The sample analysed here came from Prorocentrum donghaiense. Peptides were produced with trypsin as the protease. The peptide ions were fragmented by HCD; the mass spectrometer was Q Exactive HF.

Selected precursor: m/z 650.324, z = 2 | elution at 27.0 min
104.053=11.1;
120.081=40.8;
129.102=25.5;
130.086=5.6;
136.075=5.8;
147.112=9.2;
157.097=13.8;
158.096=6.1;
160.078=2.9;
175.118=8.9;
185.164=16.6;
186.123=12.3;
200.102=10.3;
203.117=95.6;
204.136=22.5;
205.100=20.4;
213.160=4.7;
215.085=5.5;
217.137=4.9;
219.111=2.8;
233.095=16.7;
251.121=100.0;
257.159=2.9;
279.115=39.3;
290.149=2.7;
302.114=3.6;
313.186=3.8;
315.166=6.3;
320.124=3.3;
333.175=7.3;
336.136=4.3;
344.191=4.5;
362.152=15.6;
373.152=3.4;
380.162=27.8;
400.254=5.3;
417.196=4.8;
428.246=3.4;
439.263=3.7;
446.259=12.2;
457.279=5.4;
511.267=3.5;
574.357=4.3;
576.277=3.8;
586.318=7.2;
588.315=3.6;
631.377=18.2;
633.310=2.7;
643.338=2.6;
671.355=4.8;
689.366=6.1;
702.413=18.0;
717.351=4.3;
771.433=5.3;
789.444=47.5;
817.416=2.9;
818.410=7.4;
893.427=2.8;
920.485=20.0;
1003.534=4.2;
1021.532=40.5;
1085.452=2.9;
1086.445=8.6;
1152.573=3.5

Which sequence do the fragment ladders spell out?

The precursor at m/z 650.324 with charge 2+ has a neutral mass of 1298.633 Da.

y series, reading in from the C-terminus, initial value water plus a proton (19.018):
y1 147.112: +128.094 = K
y2 204.136: +57.024 = G
y3 333.175: +129.039 = E
y4 446.259: +113.084 = L/I
y5 574.357: +128.098 = K
y6 631.377: +57.020 = G
y7 702.413: +71.036 = A
y8 789.444: +87.031 = S
y9 920.485: +131.041 = M
y10 1021.532: +101.047 = T
y11 1152.573: +131.041 = M
How far from the last y ion to MH+? 147.07 = F

With a proton (1.007) as the starting point, the b ladder from the N-terminus reads:
b2 279.115: +278.108 = a gap that may be D + Y, or F + M (this step gives no order)
b3 380.162: +101.047 = T

matched_peptide = FMTMSAGKLEGK; calculated_mass = 1298.636 Da. These steps cannot tell L from I.

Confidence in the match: 0.99
Explained peaks: {"251.12": "a2", "789.44": "y8", "120.08": "immonium F", "1021.53": "y10", "279.12": "b2", "380.16": "b3", "129.10": "y1-H2O", "204.14": "y2", "205.10": "internal-MT-CO", "920.49": "y9", "631.38": "y6", "702.41": "y7", "233.10": "internal-MT", "362.15": "b3-H2O", "186.12": "y2-H2O", "446.26": "y4", "104.05": "immonium M", "147.11": "y1", "333.18": "y3", "315.17": "y3-H2O", "130.09": "y1-NH3", "215.09": "internal-MT-H2O", "771.43": "y8-H2O", "344.19": "internal-SAGK", "574.36": "y5", "302.11": "internal-TMS-H2O", "511.27": "y10++", "1152.57": "y11", "428.25": "y4-H2O", "320.12": "internal-TMS", "257.16": "internal-AGK"}